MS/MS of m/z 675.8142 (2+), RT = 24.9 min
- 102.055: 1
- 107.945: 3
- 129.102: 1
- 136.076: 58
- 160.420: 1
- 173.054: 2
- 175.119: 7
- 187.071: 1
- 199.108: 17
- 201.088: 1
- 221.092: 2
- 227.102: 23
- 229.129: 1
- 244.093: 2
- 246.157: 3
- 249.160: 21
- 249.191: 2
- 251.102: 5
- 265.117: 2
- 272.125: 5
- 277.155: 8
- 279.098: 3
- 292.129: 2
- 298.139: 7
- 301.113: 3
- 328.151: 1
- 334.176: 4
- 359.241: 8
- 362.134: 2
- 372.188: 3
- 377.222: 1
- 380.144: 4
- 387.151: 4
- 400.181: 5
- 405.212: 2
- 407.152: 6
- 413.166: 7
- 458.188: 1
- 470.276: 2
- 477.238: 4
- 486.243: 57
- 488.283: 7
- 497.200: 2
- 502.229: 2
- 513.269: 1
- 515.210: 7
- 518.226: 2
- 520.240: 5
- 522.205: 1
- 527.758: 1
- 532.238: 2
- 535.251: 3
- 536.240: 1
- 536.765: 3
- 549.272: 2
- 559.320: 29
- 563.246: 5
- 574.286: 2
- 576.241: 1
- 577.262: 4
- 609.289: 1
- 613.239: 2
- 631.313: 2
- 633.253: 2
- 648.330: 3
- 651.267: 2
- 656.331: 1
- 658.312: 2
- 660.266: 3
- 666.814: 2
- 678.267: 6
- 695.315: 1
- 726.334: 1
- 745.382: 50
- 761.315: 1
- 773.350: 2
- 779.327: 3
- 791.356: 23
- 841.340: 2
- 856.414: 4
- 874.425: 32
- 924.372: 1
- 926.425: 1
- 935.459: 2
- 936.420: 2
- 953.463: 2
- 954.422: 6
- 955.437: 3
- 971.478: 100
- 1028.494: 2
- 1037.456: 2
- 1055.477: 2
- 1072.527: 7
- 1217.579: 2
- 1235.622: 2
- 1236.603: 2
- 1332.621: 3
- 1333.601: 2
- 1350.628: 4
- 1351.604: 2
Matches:
* DYTPEADAEIAR - very strong
Mods: none | Precursor error: +2.9 ppm | Matched intensity: 69% | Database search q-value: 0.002 | Measured neutral mass: 1349.614 Da | Termini: one end was not made by the enzyme
Matched peaks: {"971.478": "y9", "136.076": "immonium Y", "486.243": "y9^2", "745.382": "y7", "874.425": "y8", "559.320": "y5", "227.102": "internal-PE", "199.108": "internal-TP", "359.241": "y3", "413.166": "internal-PEAD", "1072.527": "y10", "488.283": "y4", "298.139": "internal-PEA", "175.119": "y1", "251.102": "a2", "856.414": "y8-18", "477.238": "y9-18^2", "387.151": "internal-EADA", "380.144": "b3", "246.157": "y2", "536.765": "y10^2", "279.098": "b2", "362.134": "b3-18", "1217.579": "y11-18", "953.463": "y9-18", "265.117": "internal-YT", "470.276": "y4-18", "527.758": "y10-18^2", "229.129": "y2-17", "201.088": "internal-EA", "609.289": "y11-18^2", "187.071": "internal-AD", "102.055": "immonium E", "656.331": "y6-18", "328.151": "internal-TPE"}

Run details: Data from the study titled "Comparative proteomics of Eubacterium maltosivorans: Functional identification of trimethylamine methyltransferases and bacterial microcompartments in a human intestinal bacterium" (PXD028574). The sample was sourced from Eubacterium maltosivorans. The sample: material: cells; medium: basal medium with 2.5 g/L peptone and 2.5 g/L yeast extract; treatment: carnitine; dose: 20 mM; time: late exponential phase. Digestion: trypsin. Fragmentation: HCD; instrument: Orbitrap Exploris 480.